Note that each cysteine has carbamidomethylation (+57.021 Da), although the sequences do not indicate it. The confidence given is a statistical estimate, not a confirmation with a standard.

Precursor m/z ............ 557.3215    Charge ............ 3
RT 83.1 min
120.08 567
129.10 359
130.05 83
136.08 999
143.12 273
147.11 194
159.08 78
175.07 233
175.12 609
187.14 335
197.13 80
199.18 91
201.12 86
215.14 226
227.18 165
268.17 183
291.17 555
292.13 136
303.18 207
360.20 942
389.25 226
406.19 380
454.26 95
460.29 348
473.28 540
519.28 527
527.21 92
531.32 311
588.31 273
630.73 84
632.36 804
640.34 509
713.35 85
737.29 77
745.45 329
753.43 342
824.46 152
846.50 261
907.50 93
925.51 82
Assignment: TGNKPAALATLLLDSGK
Conf.: 99%
Could also be: -
PTMs: none
Formula: C73H128N20O24
Error: +1.0 ppm
Share of listed intensity explained: 40%
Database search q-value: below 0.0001
Taxon: Paracoccus denitrificans
Observed mass: 1668.943 Da
Annotated peaks: 632.36 y6 | 291.17 y3 | 519.28 y5 | 640.34 b7 | 406.19 y4 | 129.10 y1-H2O | 753.43 b8 | 745.45 y7 | 846.50 y8 | 147.11 y1 | 824.46 b9 | 454.26 b10-H2O^2 | 907.50 b10-H2O | 925.51 b10 | 159.08 b2

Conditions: The sample derives from Paracoccus denitrificans PD1222. Sample conditions: strain: PD1222; material: cells; time: mid-exponential phase; extract: SDS lysate, tryptic peptides (SP3). Digested with trypsin. The spectra were recorded on Q Exactive.